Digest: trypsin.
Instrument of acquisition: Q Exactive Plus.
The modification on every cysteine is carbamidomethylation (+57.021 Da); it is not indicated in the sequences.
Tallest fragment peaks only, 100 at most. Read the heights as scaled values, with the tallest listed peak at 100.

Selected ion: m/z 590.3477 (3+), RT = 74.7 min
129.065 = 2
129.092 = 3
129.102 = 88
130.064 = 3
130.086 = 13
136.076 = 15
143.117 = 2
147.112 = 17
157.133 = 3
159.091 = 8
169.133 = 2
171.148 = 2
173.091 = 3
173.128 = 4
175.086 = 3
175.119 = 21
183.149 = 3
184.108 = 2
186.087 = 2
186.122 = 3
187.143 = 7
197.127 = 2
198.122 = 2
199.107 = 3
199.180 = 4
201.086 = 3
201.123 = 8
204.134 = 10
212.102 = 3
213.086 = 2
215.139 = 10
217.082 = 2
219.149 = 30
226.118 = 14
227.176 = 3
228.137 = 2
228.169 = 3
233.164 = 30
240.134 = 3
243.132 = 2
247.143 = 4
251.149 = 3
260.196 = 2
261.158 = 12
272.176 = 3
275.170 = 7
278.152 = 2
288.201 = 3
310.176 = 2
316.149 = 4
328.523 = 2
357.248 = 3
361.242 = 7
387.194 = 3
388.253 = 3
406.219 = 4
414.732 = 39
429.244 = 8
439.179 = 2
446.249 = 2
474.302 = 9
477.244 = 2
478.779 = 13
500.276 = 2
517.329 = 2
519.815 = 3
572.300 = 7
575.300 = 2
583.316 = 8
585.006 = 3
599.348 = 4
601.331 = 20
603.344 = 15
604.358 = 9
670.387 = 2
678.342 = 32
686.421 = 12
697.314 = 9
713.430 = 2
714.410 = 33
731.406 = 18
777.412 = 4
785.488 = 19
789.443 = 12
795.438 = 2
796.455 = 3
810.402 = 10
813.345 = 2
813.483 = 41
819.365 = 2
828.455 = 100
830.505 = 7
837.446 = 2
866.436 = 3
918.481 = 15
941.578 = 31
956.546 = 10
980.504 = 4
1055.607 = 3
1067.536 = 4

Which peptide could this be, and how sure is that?
RTEITIVKPQESVLR, probability 99%

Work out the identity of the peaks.
m/z 175.119: y1
m/z 187.143: internal-IT-CO
m/z 197.127: internal-IT-H2O
m/z 198.122: internal-PQ-CO
m/z 215.139: internal-IT
m/z 217.082: internal-ES
m/z 226.118: internal-PQ
m/z 228.169: internal-VK
m/z 243.132: internal-EI
m/z 288.201: y2
m/z 316.149: internal-ESV
m/z 387.194: b3
m/z 406.219: y7-NH3++
m/z 414.732: y7++
m/z 474.302: y4
m/z 478.779: y8++
m/z 500.276: b4
m/z 519.815: b9++
m/z 583.316: b5-H2O
m/z 601.331: b5
m/z 603.344: y5
m/z 686.421: a6
m/z 714.410: b6
m/z 731.406: y6
m/z 785.488: a7
m/z 789.443: b14-NH3++
m/z 796.455: b7-NH3
m/z 813.483: b7
m/z 828.455: y7
m/z 941.578: b8
m/z 956.546: y8
m/z 1055.607: y9
Probable second peptide in the scan: ISGLIYEETR (2+), giving b2 201.123, y5 697.314, y6 810.402, y8 980.504, y9 1067.536